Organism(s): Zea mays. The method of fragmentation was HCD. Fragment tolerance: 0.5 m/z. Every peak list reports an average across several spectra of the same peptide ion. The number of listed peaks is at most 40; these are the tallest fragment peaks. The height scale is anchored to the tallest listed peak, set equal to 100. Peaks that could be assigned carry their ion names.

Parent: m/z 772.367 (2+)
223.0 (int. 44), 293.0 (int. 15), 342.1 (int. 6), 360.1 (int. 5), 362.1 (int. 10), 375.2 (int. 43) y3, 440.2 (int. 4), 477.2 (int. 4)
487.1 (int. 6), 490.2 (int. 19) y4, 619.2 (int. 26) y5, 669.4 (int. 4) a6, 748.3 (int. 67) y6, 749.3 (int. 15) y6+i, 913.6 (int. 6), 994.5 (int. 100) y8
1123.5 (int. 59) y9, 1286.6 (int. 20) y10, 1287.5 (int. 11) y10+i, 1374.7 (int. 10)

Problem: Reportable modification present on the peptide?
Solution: The answer is no.

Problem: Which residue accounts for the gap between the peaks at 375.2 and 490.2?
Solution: The peaks are 115.0 apart, matching aspartate (D) with residue mass 115.0.

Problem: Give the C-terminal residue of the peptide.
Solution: Arginine (R).

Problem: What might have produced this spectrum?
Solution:
  GLSYEFVEEDLSR (confidence 0.99)

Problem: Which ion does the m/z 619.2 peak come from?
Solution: m/z: 619.2 | Ion: y5 | Description: the last 5 residues (EDLSR), charge 1+

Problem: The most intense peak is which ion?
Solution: The peak at m/z 994.5 comes from y8, that is, the last 8 residues (FVEEDLSR), charge 1+.